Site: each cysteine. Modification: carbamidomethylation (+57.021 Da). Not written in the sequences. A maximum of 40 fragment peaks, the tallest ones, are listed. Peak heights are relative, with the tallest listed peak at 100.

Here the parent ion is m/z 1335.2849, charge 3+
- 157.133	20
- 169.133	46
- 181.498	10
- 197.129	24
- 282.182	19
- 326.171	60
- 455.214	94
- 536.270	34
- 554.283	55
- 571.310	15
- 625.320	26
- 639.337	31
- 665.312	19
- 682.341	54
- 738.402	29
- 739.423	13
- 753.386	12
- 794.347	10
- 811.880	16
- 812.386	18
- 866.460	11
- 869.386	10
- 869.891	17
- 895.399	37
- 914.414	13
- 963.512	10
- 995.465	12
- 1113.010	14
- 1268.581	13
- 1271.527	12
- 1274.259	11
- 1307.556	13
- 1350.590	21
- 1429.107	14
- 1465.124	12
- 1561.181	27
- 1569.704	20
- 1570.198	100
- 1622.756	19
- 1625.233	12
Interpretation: ALPVEEVQPLASASASNDGSDVEN[Deamidated]NKEQEVTEESNTSK (prob. 0.70) or ALPVEEVQPLASASASN[Deamidated]DGSDVENNKEQEVTEESNTSK (prob. 0.10)
These differ only in where the modification sits.
Assigned peaks (best match): 157.133 is a2; 282.182 is b3; 326.171 is PVE internal; 455.214 is PVEE internal; 536.270 is y5; 554.283 is PVEEV internal; 639.337 is b6; 665.312 is y6; 682.341 is PVEEVQ internal; 738.402 is b7; 794.347 is y7; 811.880 is y14²⁺; 812.386 is y14²⁺+i; 866.460 is b8; 869.386 is y15²⁺; 869.891 is y15²⁺+i; 895.399 is y8; 963.512 is b9; 1113.010 is y20²⁺; 1429.107 is y27²⁺; 1561.181 is y30-NH3²⁺; 1569.704 is y30²⁺; 1622.756 is y14; 1625.233 is y31-NH3²⁺

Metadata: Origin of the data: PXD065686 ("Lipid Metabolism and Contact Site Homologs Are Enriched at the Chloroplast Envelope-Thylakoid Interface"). This sample is of Lathyrus oleraceus origin. Sample conditions: material: chloroplast membrane fraction; extract: sucrose gradient membrane fraction, in-gel tryptic digest. Proteolytic enzyme: trypsin. Instrument of acquisition: Orbitrap Eclipse.